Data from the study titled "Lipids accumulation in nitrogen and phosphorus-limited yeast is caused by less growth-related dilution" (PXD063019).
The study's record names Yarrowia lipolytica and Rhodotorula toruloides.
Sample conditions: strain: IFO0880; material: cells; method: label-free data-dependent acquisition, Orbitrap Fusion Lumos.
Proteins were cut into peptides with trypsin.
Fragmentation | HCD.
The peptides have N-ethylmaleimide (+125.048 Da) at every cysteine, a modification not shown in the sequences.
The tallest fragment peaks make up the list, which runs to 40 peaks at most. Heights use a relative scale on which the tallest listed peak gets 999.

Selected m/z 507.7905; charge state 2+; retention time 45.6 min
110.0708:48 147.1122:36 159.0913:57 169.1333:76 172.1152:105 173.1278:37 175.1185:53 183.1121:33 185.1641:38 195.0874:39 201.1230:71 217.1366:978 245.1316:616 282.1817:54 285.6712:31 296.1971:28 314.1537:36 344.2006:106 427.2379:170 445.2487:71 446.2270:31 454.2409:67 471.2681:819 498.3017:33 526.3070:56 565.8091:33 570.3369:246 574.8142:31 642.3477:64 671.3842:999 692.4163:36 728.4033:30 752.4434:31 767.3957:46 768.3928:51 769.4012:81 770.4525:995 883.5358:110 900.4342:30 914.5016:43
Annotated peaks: y(1) +R 175.1185; y(4) +PAQ 471.2681; y(5) +V 570.3369; y(5)++ 285.6712; y(6) +T 671.3842; y(7) +V 770.4525; y(8) +L 883.5358; b(2) +ML 245.1316; b(3) +V 344.2006; b(4) +T 445.2487; y(4)-NH3 454.2409; y(7)-H2O 752.4434; b(4)-H2O 427.2379; b(5)-H2O 526.3070; a(2) 217.1366; internal-VT-CO 173.1278; internal-VT-H2O 183.1121; internal-VT 201.1230
Candidate sequences:
1. MLVTVPAQR	99%
Modifications: none
Monoisotopic mass: 1013.5692 Da
Error: -2.7 ppm
Intensity explained: 84%
Bonds covered: 6 of 8
Neutral mass: 1013.566 Da